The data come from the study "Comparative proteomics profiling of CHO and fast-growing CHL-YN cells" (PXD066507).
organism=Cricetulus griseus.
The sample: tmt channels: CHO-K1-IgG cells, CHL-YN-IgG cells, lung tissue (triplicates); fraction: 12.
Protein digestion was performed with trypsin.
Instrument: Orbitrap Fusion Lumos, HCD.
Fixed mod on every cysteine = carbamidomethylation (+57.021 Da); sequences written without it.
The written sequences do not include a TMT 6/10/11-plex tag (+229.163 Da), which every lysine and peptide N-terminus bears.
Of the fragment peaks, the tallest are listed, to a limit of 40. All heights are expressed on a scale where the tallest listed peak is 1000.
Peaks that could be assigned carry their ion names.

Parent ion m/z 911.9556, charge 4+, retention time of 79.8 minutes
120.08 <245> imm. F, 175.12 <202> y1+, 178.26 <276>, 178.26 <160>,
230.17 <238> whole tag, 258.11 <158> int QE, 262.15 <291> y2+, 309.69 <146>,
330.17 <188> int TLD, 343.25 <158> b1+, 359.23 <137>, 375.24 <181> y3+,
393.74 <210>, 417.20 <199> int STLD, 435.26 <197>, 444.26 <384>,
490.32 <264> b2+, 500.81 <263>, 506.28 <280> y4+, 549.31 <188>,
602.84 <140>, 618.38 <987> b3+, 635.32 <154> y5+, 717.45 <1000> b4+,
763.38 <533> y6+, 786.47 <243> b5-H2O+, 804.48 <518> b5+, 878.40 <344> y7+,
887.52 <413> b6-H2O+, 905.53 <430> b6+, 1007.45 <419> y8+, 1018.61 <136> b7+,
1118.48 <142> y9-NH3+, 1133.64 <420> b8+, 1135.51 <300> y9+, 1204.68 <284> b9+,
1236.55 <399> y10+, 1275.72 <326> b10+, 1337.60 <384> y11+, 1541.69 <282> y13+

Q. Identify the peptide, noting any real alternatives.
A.
1) LFQVSTLDAALSGNLSGAEGFTTQEDQEMLSR - 99%

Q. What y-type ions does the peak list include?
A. y1, y2, y3, y4, y5, y6, y7, y8, y9, y10, y11 and y13.

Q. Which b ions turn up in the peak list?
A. b1, b2, b3, b4, b5, b6, b7, b8, b9 and b10.